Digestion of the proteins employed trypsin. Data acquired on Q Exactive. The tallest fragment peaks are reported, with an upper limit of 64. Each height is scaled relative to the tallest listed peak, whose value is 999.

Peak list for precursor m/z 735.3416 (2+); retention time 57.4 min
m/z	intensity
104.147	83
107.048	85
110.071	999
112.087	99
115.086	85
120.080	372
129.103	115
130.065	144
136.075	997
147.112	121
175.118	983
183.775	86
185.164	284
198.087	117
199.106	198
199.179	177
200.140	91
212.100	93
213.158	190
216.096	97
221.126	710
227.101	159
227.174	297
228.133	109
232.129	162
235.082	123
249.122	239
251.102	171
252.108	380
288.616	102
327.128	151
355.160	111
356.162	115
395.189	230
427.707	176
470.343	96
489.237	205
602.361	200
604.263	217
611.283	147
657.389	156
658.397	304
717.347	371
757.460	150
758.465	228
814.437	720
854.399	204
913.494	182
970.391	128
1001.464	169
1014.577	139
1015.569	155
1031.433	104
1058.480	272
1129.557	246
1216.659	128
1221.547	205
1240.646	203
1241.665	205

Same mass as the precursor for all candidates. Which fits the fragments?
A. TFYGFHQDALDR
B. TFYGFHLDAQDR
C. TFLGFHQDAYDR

Final answer: B, TFYGFHLDAQDR. Per candidate, the matched b and y ions number 9 for A, 11 for B and 4 for C.

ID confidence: 0.99
Ion assignments: 175.118 -> y1; 489.237 -> y4; 604.263 -> y5; 717.347 -> y6; 854.399 -> y7; 427.707 -> y7^2; 1001.464 -> y8; 1058.480 -> y9; 1221.547 -> y10; 611.283 -> y10^2; 249.122 -> b2; 221.126 -> a2; 110.071 -> immonium H; 112.087 -> immonium R-NH3; 120.080 -> immonium F; 136.075 -> immonium Y